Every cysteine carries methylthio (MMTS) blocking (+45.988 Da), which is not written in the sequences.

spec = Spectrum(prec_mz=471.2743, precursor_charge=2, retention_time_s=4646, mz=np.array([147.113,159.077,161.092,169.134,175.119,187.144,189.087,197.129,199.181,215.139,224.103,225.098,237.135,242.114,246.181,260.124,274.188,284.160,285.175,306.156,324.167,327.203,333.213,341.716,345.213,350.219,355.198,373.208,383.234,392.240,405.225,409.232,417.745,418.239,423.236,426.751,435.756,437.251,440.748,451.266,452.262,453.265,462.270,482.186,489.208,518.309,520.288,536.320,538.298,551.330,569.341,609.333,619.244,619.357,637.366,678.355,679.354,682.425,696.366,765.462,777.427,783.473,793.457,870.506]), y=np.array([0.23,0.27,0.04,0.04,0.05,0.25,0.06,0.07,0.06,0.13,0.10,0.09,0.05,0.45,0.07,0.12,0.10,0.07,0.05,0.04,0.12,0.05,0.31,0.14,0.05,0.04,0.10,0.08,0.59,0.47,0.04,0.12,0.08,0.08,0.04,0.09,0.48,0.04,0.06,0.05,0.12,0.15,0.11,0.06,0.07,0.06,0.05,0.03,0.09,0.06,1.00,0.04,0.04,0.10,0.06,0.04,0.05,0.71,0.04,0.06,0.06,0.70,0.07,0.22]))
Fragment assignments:
| m/z | ion |
|---|---|
| 147.113 | y1 |
| 159.077 | b2 |
| 161.092 | int. ST-28 |
| 187.144 | int. TL-28 |
| 189.087 | int. ST |
| 197.129 | int. TL-18 |
| 215.139 | int. TL |
| 225.098 | int. HS |
| 237.135 | int. VH |
| 242.114 | b3-18 |
| 246.181 | y2 |
| 260.124 | b3 |
| 285.175 | y5^2 |
| 306.156 | int. VHS-18 |
| 324.167 | int. VHS |
| 333.213 | y3 |
| 341.716 | y6^2 |
| 345.213 | a4 |
| 350.219 | int. LVH |
| 355.198 | b4-18 |
| 373.208 | b4 |
| 383.234 | y7-18^2 |
| 392.240 | y7^2 |
| 423.236 | int. VHSV |
| 426.751 | y8-18^2 |
| 435.756 | y8^2 |
| 437.251 | int. LVHS |
| 451.266 | int. TLVH |
| 452.262 | y4-18 |
| 462.270 | parent-18^2 |
| 551.330 | y5-18 |
| 569.341 | y5 |
| 609.333 | b6 |
| 678.355 | b7-18 |
| 682.425 | y6 |
| 696.366 | b7 |
| 765.462 | y7-18 |
| 777.427 | b8-18 |
| 783.473 | y7 |
| 870.506 | y8 |
Interpretation: ASTLVHSVK (prob. 99%)
PTMs: none; Calculated mass: 940.5342 Da; Precursor mass error: -0.1 ppm; Intensity explained: 82%; Source protein: Bcl-2-associated transcription factor 1 (Bclaf1, Q8K019); Location: 570-578; Taxon: Mus musculus

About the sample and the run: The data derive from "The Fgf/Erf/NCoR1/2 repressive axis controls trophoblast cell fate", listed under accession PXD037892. The sample was taken from Mus musculus. The study asks how Fgf/Erk signalling inhibition in mouse trophoblast stem cells turns the repressor Erf into a partner of the NCoR1/2 co-repressor complex to drive differentiation. Flag-tagged Erf or Tbl1x was pulled down from nuclear extracts of PD0325901-treated cells and interactors were identified by mass spectrometry. These two runs are Tbl1x-3xFlag pull-downs after PD treatment. Recorded for this sample: strain: TSGFP trophoblast stem cell line; material: trophoblast stem cells; genotype: Tbl1x-3xFlag overexpression; treatment: PD0325901; dose: 3 µM; extract: anti-FLAG co-immunoprecipitation of nuclear extract, on-bead digest; method: Orbitrap Fusion Lumos. For digestion, trypsin was used. The fragmentation method was HCD.